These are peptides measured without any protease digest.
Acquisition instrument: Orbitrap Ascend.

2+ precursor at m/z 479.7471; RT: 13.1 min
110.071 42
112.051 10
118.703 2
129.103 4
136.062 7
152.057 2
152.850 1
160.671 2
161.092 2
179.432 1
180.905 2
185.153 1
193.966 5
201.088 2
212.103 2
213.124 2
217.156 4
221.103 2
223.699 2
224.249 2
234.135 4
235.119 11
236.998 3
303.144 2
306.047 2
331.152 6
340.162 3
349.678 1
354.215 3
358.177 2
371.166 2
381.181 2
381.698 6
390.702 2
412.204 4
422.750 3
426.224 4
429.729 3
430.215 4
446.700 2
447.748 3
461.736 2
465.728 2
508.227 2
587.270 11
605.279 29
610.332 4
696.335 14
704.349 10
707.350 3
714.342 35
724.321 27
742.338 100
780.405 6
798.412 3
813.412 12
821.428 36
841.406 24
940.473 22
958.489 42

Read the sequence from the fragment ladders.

Converting the precursor at m/z 479.7471 (2+) to neutral mass gives 957.480 Da.

Series: y; read from: C-terminus; start: water plus a proton (19.018):
y2 217.156: +198.138 = a gap consistent with V + V
y3 354.215: +137.059 = H
y5 610.332: +256.117 = a gap consistent with Q + Q
y7 821.428: +211.096 = a gap, perhaps N + P
Delta mass, final y ion to intact peptide (MH+): 137.06 = H

b ladder, read from the N-terminal end, beginning with a proton (1.007):
b2 235.119: +234.112 = a gap, perhaps A + Y, or F + S, or H + P
b 605.279: +370.160 = a gap that this step does not resolve
b 742.338: +137.059 = H
b 841.406: +99.068 = V
From the final b ion to the full peptide (MH+, water subtracted): 99.07 = V

Across the two ladders, b 235.119 to the complement of y 821.428: 97.05 = P
Across the two ladders, b 235.119 to the complement of y 610.332: 114.04 = N

Partial sequence: HPN<256.117>HVV.

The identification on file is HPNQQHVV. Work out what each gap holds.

QQ weighs 256.117, for the gap of 256.117.
Calculated mass 957.478 Da; observed 957.480 Da.

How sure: 99%
Labelled peaks:
217.156: y2+
354.215: y3+
610.332: y5+
821.428: y7+
235.119: b2+
605.279: b5+
303.144: b5++
742.338: b6+
841.406: b7+
707.350: y6-NH3+
331.152: b3-H2O+
587.270: b5-H2O+
412.204: b7-H2O++
714.342: a6+
813.412: a7+
958.489: precursor+
212.103: int(PN)
340.162: int(PNQ)
371.166: int(NQQ)
508.227: int(NQQH)
704.349: int(PNQQHV)
110.071: Imm-H